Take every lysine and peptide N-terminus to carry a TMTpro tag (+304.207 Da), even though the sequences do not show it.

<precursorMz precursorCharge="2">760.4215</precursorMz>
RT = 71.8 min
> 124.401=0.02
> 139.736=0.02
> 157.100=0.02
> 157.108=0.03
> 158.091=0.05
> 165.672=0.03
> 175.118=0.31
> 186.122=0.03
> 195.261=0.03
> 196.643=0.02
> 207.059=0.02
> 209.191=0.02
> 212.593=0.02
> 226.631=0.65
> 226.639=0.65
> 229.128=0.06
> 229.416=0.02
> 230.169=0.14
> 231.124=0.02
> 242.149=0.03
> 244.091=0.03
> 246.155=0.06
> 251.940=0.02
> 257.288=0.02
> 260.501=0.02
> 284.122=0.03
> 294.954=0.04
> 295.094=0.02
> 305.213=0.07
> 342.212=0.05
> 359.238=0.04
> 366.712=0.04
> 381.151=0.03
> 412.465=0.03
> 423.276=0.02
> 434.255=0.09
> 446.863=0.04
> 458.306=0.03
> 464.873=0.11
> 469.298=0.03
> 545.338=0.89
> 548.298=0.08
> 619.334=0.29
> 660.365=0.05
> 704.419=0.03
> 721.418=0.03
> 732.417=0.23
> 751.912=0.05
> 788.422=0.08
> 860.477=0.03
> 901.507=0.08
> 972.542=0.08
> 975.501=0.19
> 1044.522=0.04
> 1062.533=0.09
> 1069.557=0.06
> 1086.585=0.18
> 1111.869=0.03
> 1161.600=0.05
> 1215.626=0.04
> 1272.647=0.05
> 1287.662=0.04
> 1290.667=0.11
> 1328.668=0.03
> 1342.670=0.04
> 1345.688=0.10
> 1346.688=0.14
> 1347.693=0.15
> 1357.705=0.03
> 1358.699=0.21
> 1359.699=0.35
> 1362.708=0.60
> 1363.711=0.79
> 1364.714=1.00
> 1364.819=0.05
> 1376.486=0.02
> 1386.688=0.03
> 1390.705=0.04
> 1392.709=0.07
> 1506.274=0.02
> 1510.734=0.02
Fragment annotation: y1-H2O 157.108, y1-NH3 158.091, y1 175.118, y2-NH3 229.128, y2 246.155, tag ion 305.213, y3-NH3 342.212, y3 359.238, b1 434.255, y4 458.306, y5 545.338, b2 548.298, b3 619.334, y6 660.365, a4 704.419, b4 732.417, parent-NH3^2+ 751.912, y7 788.422, b5 860.477, y8 901.507, y9 972.542, b6 975.501, b7-H2O 1044.522, b7 1062.533, y10-NH3 1069.557, y10 1086.585, b8 1161.600
Ranked matches:
#1 ENALQDSVLAR [0.99]
Modifications: only the fixed ones; Chemical formula: C58[13C]7H111N17[15N]2O22; Calculated mass: 1518.8327 Da; Error: -2.8 ppm; Cleavages seen: 10 of 10; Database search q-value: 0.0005; Protein: Utrophin (Utrn, E9Q6R7); Organism: Mus musculus; Precursor neutral mass: 1518.828 Da

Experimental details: Sample source (organism): Mus musculus. Experimental condition: material: tibialis anterior muscle; fraction: 54. Enzyme: trypsin. Fragmentation was carried out by HCD, with Orbitrap Exploris 480 as the instrument.